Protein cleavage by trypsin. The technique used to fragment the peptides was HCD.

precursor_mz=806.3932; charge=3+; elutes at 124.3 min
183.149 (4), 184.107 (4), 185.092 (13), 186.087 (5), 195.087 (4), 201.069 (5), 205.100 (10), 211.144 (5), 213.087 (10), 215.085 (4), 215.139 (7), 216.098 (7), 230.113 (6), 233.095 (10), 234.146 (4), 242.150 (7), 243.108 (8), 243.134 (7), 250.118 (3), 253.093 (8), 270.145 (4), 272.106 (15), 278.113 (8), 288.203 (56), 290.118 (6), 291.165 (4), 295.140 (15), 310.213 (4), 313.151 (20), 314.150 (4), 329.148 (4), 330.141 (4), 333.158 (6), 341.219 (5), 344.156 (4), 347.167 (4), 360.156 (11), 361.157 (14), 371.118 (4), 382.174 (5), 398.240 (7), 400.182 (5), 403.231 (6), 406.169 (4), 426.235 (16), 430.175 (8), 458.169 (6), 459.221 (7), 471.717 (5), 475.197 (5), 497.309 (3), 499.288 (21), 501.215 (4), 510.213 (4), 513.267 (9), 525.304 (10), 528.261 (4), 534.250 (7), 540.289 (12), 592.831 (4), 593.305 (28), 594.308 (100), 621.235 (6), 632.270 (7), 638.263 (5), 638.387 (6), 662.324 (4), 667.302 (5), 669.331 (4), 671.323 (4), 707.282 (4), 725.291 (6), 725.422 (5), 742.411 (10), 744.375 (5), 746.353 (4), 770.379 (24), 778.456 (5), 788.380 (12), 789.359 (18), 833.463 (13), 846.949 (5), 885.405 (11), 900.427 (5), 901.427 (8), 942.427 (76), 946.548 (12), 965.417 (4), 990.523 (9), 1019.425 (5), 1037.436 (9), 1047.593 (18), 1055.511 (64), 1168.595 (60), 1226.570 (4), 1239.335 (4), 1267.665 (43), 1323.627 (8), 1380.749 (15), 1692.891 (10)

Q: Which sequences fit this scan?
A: MTGANYSPSQIVIIGDTEHDIR (99%)

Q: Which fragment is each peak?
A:
int. SP 185.092
int. AN 186.087
a2 205.100
b2-H2O 215.085
int. SQ 216.098
int. TGA 230.113
b2 233.095
int. QI 242.150
int. GAN 243.108
int. NY-CO 250.118
int. HD 253.093
b3-H2O 272.106
int. NY 278.113
y2 288.203
b3 290.118
int. PSQ-H2O 295.140
int. PSQ 313.151
a4 333.158
int. QIV 341.219
int. TGAN 344.156
b4 361.157
int. SPSQ 400.182
y3 403.231
int. PSQI 426.235
b5-NH3 458.169
y8²⁺ 471.717
b5 475.197
int. PSQIV 525.304
y9²⁺ 528.261
y4 540.289
b6-NH3 621.235
b6 638.263
int. PSQIVI 638.387
y5 669.331
b7-H2O 707.282
b7 725.291
y6 770.379
y15²⁺ 846.949
y7 885.405
y8 942.427
b10-H2O 1019.425
b10 1037.436
y9 1055.511
y10 1168.595
y11 1267.665
y12 1380.749
y15 1692.891

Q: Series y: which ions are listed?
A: y2, y3, y4, y5, y6, y7, y8, y9, y10, y11, y12 and y15.

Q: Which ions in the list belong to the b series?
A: b2, b3, b4, b5, b6, b7 and b10.

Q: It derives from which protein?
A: Hydrolase, haloacid dehalogenase-like family (CT1708, Q8KBS5), residues 162 to 183.